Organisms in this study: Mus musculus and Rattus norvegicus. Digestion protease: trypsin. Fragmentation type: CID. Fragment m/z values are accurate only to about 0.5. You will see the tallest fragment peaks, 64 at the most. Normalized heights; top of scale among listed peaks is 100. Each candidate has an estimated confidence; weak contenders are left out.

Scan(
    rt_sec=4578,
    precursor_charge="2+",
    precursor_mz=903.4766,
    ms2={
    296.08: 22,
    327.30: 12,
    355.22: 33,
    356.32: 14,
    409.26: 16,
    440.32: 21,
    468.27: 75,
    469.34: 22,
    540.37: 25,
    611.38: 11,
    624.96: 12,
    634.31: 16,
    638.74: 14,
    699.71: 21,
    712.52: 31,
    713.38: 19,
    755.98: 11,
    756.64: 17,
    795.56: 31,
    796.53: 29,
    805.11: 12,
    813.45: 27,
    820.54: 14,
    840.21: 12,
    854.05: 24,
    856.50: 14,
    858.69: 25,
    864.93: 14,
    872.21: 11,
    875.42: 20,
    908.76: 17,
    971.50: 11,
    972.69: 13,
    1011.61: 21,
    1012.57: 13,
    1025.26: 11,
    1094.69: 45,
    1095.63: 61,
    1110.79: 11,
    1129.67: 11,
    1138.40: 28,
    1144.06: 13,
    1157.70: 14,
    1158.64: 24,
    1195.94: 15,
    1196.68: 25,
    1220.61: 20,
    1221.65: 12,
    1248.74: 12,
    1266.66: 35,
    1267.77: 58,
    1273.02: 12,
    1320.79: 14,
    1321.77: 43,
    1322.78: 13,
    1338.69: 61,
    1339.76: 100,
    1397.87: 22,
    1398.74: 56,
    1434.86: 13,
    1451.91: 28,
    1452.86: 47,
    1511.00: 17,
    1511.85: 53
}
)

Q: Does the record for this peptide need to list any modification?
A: No, there is none to report.

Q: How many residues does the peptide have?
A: 16 residues.

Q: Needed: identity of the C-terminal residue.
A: Tyrosine, i.e. Y.

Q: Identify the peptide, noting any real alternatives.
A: AGLILPTELWTAMLNY
Estimated probability: 0.99

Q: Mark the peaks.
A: [(468.27, "b5"), (1338.69, "y11"), (1094.69, "b10"), (1266.66, "b12"), (355.22, "b4"), (712.52, "y6"), (795.56, "b8"), (1451.91, "y12"), (540.37, "y4"), (296.08, "y2"), (469.34, "b5 13C"), (1397.87, "b13"), (1011.61, "y8"), (440.32, "a5"), (908.76, "b9"), (1511.00, "b14"), (409.26, "y3"), (1012.57, "y8 13C"), (1248.74, "b12-H2O"), (327.30, "a4"), (611.38, "y5")]

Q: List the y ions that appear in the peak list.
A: y2, y3, y4, y5, y6, y8, y11 and y12.